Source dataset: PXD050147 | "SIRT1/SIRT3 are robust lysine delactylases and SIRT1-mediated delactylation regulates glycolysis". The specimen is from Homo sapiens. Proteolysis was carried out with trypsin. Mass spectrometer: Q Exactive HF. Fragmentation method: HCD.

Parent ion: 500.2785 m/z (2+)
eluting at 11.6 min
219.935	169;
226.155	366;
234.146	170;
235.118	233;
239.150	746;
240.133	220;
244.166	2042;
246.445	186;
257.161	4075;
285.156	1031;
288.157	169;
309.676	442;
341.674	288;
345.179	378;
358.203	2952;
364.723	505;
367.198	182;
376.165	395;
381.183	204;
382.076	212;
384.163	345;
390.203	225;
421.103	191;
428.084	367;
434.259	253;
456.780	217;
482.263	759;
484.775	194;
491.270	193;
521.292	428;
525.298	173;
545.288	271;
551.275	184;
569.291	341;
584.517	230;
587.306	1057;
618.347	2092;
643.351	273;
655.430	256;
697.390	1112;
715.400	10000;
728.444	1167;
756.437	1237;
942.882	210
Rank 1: GAGVPPSK[+72.0211]SK
Confidence in the match: moderate
Lower-ranked matches: GAGVPPSKSK[+72.0211], very low
Neutral mass: 998.542 Da
Matched peaks (first sequence): 234.15 = y2; 434.26 = y3; 521.29 = y4; 618.35 = y5; 309.68 = y5 2+; 715.40 = y6; 358.20 = y6 2+; 285.16 = b4; 697.39 = y6-H2O; 257.16 = a4; 491.27 = prec-H2O 2+; 288.16 = internal-SK[+72.0211]; 482.26 = internal-PPSK[+72.0211]; 569.29 = internal-PPSK[+72.0211]S